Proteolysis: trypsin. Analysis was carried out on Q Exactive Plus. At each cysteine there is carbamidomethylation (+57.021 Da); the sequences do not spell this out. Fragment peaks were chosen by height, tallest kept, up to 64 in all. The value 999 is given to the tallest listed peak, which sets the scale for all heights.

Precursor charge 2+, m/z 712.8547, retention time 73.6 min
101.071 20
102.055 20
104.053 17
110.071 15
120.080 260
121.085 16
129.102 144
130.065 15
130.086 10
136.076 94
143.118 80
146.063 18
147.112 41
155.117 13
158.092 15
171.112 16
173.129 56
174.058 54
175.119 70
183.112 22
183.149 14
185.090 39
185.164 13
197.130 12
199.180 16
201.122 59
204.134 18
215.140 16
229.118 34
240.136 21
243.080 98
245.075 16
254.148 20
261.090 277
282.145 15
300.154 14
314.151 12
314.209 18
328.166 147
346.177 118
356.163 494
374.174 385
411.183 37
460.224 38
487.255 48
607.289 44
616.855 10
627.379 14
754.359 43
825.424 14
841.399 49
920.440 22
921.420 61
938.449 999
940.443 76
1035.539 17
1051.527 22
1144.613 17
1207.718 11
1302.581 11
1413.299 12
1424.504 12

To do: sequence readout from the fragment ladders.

The precursor ion at m/z 712.8547 carries charge 2+, so its neutral mass is 1423.695 Da.

y ladder, starting at 19.018 for water plus a proton, read from the C-terminus:
y1 175.119: +156.101 = R
y? 460.224: +285.105 = residues left unassigned
y? 607.289: +147.065 = F
y? 754.359: +147.070 = F
y? 841.399: +87.040 = S
y? 938.449: +97.050 = P
y? 1051.527: +113.078 = L/I
Remaining mass between the last y ion and MH+: 373.18 = residues left unassigned

b-ion series, N-terminus onward, starting at 1.007 (a proton):
b1 174.058: +173.051 = M with the terminal +42.01
b2 261.090: +87.032 = S
b3 374.174: +113.084 = L/I
b4 487.255: +113.081 = L/I

Putting the steps together: (ac)-MSLLPSFF{285.105}R. This is not a full sequence. L is written for L/I.

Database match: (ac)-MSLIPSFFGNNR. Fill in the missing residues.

GNN accounts for the 285.105 gap (calc. 285.107).
Its calculated mass is 1423.692 Da, and the precursor gives 1423.695.

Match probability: 99%
Peak labels: {"y1 +R": 175.119, "y4 +GNN": 460.224, "y5 +F": 607.289, "y6 +F": 754.359, "y7 +S": 841.399, "y8 +P": 938.449, "y9 +I": 1051.527, "b1 +(ac)-M": 174.058, "b2 +S": 261.090, "b3 +L": 374.174, "b4 +I": 487.255, "y1-NH3": 158.092, "y8-H2O": 920.440, "y8-NH3": 921.420, "b2-H2O": 243.080, "b3-H2O": 356.163, "a1": 146.063, "a3": 346.177, "internal SL-CO": 173.129, "internal SL-H2O": 183.112, "internal PS": 185.090, "internal SL": 201.122, "internal SLI": 314.209, "imm M": 104.053, "imm F": 120.080, "imm F+i": 121.085}